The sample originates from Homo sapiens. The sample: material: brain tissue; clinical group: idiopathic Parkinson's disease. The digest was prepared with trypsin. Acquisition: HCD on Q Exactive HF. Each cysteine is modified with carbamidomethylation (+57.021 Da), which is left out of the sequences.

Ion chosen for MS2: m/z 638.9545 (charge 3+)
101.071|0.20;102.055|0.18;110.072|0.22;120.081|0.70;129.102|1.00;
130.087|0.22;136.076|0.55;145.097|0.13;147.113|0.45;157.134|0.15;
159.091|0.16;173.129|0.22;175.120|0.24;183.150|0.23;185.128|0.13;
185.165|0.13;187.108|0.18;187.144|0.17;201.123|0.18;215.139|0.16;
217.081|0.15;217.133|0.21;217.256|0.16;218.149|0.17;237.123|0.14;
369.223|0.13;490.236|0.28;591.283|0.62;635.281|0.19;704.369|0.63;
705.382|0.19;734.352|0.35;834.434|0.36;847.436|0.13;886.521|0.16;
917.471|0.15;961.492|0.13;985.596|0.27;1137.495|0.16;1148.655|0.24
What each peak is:
175.120 y(1)
490.236 y(4)
591.283 y(5)
704.369 y(6)
917.471 y(9)
102.055 imm(E)
120.081 imm(F)
136.076 imm(Y)
Putative peptide: SDSEGPYDFGGVLTNSNR
Est. probability: 90%
Formula: C80H119N23O32; Calculated mass: 1913.8391 Da; Precursor mass error: +1.3 ppm; Cleavages seen: 5 of 17; Organism: Homo sapiens